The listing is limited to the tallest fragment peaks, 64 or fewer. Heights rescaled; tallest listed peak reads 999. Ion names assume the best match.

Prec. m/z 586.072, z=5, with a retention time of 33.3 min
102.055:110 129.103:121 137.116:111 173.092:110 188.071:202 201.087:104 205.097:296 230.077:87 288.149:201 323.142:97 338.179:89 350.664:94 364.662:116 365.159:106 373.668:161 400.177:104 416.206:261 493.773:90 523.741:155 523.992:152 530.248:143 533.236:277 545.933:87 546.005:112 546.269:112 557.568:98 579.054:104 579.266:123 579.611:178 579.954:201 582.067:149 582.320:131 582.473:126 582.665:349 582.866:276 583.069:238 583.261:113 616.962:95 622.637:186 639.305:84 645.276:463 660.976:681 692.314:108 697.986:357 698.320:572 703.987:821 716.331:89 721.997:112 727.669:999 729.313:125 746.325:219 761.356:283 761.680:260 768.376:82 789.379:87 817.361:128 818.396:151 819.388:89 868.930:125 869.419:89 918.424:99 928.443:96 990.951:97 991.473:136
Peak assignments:
m/z 338.179: y5++
m/z 639.305: y10++
m/z 818.396: y13++
m/z 545.933: y13+++
m/z 868.930: y14++
m/z 579.611: y14+++
m/z 622.637: y15+++
m/z 288.149: b2
m/z 416.206: b3
m/z 530.248: b4
m/z 645.276: b5
m/z 323.142: b5++
m/z 746.325: b6
m/z 373.668: b6++
m/z 817.361: b7
m/z 364.662: b6-H2O++
m/z 365.159: b6-NH3++
m/z 400.177: b7-H2O++
m/z 582.473: p-NH3^5
m/z 102.055: E immonium
m/z 546.269: y13+++ M+1
Proposed peptide: RMQNDTAENETTEKEEKSESRQER with an M+1 precursor [0.80]; else RMQNDTAEN(deam)ETTEKEEKSESRQER [0.10]
Species: Homo sapiens
Precursor neutral mass: 2925.324 Da (M+1 peak)

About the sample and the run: Sample from Homo sapiens. Sample details: material: prostate tissue, FFPE radical prostatectomy; extract: whole cell protein extract, FASP digest; method: super-SILAC spike-in, SAX fractionation, Q Exactive. Digestion of the proteins employed trypsin. The spectra were recorded with HCD fragmentation.